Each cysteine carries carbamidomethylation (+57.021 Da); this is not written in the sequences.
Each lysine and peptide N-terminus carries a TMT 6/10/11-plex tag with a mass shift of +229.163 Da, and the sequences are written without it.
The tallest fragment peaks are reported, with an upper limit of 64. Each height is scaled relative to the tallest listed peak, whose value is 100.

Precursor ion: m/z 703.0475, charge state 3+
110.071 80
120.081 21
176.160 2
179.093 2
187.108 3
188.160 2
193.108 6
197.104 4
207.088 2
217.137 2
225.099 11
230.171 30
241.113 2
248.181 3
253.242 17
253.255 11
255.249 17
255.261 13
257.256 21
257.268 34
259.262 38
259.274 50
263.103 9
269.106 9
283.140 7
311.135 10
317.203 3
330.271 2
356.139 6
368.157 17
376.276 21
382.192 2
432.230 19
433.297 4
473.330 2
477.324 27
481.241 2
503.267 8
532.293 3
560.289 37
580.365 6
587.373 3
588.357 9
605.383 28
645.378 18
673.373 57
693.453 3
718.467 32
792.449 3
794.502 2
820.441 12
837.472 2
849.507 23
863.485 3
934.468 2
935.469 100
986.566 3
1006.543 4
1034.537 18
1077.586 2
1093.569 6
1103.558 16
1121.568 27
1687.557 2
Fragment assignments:
ion	m/z
y1+	376.276
y2+	477.324
y3+	605.383
y4+	718.467
y5+	849.507
y6+	986.566
b1+	317.203
b2+	432.230
b3+	503.267
b4+	560.289
b5+	673.373
b6+	820.441
b7+	935.469
b8+	1034.537
b9+	1121.568
y3-H2O+	587.373
y3-NH3+	588.357
b9-H2O+	1103.558
a4+	532.293
a5+	645.378
a6+	792.449
a8+	1006.543
a9+	1093.569
int VS	187.108
int SH-CO	197.104
int SH-H2O	207.088
int SH	225.099
int HM-CO	241.113
int FD	263.103
int HM	269.106
int SHM	356.139
int HML	382.192
immonium H	110.071
immonium F	120.081
intact tag	230.171
Call: SDAGLFDVSHMLQTK
Confidence in the match: almost certain, 99%
Also possible: -
Modified residues: only the fixed ones; Theoretical neutral mass: 2106.1185 Da; Share of listed intensity explained: 70%; Bonds covered: 14 of 14; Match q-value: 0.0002; Precursor neutral mass: 2106.121 Da; Order not shown by the fragments: none

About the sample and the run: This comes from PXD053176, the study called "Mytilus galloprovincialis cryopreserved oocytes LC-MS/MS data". Organism of origin: Mytilus galloprovincialis. Conditions of this sample: material: oocytes; multiplexed conditions: seawater control, DMSO 1.5 M, ethylene glycol 1.5 M, each cryoprotectant with flash freezing or monitored slow freezing; fraction: 6. Proteolysis was carried out with trypsin. Run on LTQ Orbitrap Elite.